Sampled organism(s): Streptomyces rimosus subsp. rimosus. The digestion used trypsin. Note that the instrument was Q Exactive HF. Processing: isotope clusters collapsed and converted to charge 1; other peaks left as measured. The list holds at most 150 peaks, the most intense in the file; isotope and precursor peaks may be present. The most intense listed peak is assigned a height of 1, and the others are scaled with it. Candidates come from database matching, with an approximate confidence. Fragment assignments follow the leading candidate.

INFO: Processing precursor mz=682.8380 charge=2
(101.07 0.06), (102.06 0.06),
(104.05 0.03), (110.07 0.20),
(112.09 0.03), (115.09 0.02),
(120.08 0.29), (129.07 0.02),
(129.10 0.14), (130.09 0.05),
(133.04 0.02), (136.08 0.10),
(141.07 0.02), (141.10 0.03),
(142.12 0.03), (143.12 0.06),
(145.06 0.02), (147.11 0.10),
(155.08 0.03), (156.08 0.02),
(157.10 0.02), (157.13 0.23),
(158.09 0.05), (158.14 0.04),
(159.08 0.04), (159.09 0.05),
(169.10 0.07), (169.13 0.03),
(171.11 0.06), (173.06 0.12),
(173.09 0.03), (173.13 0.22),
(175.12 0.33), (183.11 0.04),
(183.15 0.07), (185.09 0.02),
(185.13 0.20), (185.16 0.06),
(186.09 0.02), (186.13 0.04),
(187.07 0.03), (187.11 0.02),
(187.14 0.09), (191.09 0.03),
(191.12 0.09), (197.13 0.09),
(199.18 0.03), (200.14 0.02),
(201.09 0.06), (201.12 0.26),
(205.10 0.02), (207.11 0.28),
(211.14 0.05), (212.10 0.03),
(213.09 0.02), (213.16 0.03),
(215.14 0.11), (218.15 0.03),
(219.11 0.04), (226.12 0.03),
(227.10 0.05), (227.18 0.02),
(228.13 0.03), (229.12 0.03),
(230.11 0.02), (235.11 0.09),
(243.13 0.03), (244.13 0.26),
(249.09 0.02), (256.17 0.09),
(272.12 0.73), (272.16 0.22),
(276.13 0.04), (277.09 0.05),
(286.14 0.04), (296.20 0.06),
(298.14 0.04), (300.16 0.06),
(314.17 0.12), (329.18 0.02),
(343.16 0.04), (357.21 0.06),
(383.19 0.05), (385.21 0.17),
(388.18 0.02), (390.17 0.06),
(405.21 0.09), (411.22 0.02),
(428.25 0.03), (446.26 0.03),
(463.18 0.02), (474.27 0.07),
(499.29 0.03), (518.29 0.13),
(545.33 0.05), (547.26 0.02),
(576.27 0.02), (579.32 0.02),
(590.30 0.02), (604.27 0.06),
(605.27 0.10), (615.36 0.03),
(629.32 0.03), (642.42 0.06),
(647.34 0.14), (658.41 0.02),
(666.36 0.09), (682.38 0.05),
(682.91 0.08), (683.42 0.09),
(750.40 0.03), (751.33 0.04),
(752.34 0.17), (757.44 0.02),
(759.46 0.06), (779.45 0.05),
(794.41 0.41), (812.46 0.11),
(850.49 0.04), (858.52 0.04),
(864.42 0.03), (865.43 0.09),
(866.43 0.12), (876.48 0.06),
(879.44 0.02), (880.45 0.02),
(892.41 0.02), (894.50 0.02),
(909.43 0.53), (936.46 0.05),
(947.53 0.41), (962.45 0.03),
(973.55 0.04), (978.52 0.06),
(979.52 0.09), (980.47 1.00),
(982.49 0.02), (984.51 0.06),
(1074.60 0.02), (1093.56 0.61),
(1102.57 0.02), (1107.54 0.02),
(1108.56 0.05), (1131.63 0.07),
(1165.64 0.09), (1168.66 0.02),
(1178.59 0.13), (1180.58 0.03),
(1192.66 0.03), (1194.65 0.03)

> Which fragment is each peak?
y1: 175.12
y3: 405.21
y4: 518.29
y5: 647.34
y6: 794.41
y7: 909.43
y8: 980.47
y9: 1093.56
b2: 173.06
b3: 272.12
b4: 385.21
y1-NH3: 158.09
y3-NH3: 388.18
y5-H2O: 629.32
y7-NH3: 892.41
y8-H2O: 962.45
a2: 145.06
a3: 244.13
a4: 357.21
internal-GV-CO: 129.10
internal-GV: 157.10
internal-IA-CO: 157.13
internal-AD-CO: 159.08
internal-IA: 185.13
internal-VI-CO: 185.16
internal-AD: 187.07
internal-IT-CO: 187.14
internal-IT-H2O: 197.13
internal-VI: 213.16
internal-IT: 215.14
internal-EI: 243.13
internal-IAD: 300.16
internal-ADFE: 463.18
imm. E: 102.06
imm. R-NH3: 112.09
imm. F: 120.08
internal-IA-CO isotope: 158.14
internal-IA isotope: 186.13

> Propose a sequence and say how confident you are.
DGVIADFEITER [0.99]

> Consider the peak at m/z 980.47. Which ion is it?
What appears at m/z 980.47 is y8, namely the last 8 residues (ADFEITER), charge 1+.

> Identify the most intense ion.
m/z 980.47 is y8: the last 8 residues (ADFEITER), charge 1+.

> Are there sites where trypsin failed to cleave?
It has none.